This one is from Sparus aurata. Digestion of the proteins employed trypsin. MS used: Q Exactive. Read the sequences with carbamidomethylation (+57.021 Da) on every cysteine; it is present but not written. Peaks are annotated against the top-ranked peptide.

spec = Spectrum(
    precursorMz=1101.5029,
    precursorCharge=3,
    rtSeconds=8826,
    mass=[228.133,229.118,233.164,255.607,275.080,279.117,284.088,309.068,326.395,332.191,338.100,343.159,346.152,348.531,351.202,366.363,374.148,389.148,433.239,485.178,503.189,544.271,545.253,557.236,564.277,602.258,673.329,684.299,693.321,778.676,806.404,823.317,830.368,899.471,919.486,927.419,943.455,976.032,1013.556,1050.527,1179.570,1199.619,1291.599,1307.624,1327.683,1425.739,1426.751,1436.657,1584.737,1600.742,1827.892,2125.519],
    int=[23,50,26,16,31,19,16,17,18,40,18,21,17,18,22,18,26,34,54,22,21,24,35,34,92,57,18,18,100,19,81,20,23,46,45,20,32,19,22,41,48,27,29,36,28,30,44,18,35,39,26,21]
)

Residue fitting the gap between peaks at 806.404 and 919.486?
A residue mass of 113.084, that of leucine or isoleucine (L/I), matches the observed gap of 113.082.

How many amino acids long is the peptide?
Number of residues: 28.

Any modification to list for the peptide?
No.

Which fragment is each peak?
332.19 [y3], 433.24 [y4], 564.28 [y5], 693.32 [y6], 806.40 [y7], 919.49 [y8], 1050.53 [y9], 1179.57 [y10], 1307.62 [y11], 1584.74 [y13], 229.12 [b2], 389.15 [b3], 503.19 [b4], 602.26 [b5], 830.37 [b7], 943.46 [b8], 927.42 [y16-18(2+)], 485.18 [b4-18], 684.30 [b6-17], 275.08 [int. CN], 374.15 [int. CNV]

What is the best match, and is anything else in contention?
#1 VECNVVELDLMEEGTNYQEMLLEMTGQK [high]

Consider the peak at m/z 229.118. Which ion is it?
The peak at m/z 229.118 belongs to b2, i.e. the first 2 residues (VE), charge 1+.